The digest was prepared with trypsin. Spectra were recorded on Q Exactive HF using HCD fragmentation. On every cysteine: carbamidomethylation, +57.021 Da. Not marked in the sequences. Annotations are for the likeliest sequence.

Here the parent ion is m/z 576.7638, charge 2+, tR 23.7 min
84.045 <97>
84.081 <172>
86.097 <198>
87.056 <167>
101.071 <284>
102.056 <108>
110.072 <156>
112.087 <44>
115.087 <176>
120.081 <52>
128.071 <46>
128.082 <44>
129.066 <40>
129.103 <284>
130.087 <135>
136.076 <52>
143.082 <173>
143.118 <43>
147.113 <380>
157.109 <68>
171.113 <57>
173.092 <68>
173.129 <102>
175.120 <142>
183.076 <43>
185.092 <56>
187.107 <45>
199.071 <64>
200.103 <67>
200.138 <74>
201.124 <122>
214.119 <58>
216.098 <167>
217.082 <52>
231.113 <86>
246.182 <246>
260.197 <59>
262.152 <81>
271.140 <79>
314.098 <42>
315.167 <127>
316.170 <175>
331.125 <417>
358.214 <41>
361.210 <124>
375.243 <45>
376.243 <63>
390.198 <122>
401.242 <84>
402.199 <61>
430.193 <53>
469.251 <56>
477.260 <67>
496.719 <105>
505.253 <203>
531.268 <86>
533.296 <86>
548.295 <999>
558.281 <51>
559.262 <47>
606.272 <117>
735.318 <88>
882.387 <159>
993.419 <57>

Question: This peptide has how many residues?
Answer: 11 residues long.

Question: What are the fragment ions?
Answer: 147.113 = y1+, 390.198 = y4+, 606.272 = y6+, 735.318 = y7+, 882.387 = y8+, 143.082 = b2+, 271.140 = b3+, 129.103 = y1-H2O+, 130.087 = y1-NH3+, 315.167 = y3-H2O+, 993.419 = y9-NH3+, 496.719 = y9-H2O++, 115.087 = a2+, 331.125 = internal SEGG, 84.045 = immonium E-H2O, 84.081 = immonium K-NH3, 101.071 = immonium Q, 102.056 = immonium E, 120.081 = immonium F

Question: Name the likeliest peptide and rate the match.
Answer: AAQFESEGGEK
Reliability: almost certain, 99%

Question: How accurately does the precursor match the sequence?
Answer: Compared with the calculated m/z (576.7620), the error amounts to +3.1 ppm.